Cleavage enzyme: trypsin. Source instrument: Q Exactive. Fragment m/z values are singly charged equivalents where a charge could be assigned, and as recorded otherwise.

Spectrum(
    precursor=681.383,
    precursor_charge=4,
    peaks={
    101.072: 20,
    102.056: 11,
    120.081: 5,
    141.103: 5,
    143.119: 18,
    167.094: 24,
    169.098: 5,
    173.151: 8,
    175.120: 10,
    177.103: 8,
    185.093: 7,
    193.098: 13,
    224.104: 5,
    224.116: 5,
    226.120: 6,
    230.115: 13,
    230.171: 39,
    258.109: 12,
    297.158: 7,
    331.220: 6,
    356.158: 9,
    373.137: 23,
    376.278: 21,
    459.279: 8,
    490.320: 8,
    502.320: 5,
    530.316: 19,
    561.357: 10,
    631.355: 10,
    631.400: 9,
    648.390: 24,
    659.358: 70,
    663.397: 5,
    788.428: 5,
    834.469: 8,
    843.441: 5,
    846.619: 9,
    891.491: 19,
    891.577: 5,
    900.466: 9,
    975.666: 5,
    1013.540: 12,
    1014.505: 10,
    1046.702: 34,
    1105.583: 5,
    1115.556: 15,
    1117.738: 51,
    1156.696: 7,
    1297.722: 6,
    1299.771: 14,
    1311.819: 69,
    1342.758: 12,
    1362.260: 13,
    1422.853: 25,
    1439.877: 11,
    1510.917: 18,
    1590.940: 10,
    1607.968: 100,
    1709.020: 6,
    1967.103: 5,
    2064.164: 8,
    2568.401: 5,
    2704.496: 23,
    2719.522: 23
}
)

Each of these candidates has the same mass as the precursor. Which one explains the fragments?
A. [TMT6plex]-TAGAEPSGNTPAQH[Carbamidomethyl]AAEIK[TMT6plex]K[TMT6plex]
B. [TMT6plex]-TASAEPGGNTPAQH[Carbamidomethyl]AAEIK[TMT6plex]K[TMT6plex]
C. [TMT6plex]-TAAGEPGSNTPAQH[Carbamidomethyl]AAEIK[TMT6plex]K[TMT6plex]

A; [TMT6plex]-TAGAEPSGNTPAQH[Carbamidomethyl]AAEIK[TMT6plex]K[TMT6plex].

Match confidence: probable
Annotated peaks: 376.278: y1+, 846.619: y3+, 975.666: y4+, 1046.702: y5+, 1117.738: y6+, 1311.819: y7+, 1439.877: y8+, 1510.917: y9+, 1607.968: y10+, 1709.020: y11+, 1967.103: y14+, 2064.164: y15+, 331.220: b1+, 459.279: b3+, 530.316: b4+, 659.358: b5+, 843.441: b7+, 900.466: b8+, 1014.505: b9+, 1115.556: b10+, 1422.853: y8-NH3+, 1590.940: y10-NH3+, 502.320: a4+, 141.103: int(PA-CO), 169.098: int(PA), 185.093: int(PS), 258.109: int(GAE), 297.158: int(PAQ), 356.158: int(PSGN), 101.072: immonium Q, 102.056: immonium E, 230.171: cleaved tag